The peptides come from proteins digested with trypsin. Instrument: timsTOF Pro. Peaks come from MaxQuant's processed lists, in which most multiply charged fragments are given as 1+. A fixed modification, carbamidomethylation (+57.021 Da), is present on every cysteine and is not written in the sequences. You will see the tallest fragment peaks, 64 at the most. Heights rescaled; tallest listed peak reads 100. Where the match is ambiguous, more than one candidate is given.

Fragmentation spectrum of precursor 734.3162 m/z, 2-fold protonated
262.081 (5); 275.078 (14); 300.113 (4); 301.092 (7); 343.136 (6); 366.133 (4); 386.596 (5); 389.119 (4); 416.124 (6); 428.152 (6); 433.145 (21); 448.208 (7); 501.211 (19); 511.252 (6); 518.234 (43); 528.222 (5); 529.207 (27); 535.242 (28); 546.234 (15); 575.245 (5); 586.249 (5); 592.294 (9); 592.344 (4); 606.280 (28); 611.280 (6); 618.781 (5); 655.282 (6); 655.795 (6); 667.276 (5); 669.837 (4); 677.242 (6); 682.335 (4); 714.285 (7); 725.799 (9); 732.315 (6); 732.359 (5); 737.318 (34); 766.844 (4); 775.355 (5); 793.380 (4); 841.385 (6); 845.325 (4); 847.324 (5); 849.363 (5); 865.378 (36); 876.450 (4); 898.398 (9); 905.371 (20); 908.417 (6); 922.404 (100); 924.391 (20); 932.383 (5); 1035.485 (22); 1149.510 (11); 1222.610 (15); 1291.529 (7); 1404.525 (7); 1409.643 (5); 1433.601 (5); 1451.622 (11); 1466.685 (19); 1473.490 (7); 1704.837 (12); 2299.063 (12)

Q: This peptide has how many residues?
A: Residue count: 14.

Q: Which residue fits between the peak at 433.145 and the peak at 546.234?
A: The gap equals 113.089 and corresponds to leucine or isoleucine (L/I), which has a residue mass of 113.084.

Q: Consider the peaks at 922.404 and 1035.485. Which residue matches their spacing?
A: For a gap of 113.081, the match is leucine or isoleucine (L/I), with residue mass 113.084.

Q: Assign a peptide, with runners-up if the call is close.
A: GTCNIGQMASEGSR (99%)

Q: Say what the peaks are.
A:
- 262.081: internal TC
- 275.078: internal CN
- 301.092: b3-18
- 416.124: b4-17
- 433.145: b4
- 448.208: y4
- 518.234: a5
- 528.222: b5-18
- 529.207: b5-17
- 535.242: y5
- 546.234: b5
- 606.280: y6
- 655.282: y12^2
- 714.285: b7-17
- 725.799: prec-17^2
- 737.318: y7
- 845.325: b8-17
- 865.378: y8
- 905.371: y9-17
- 922.404: y9
- 1035.485: y10
- 1149.510: y11
- 1291.529: y12-18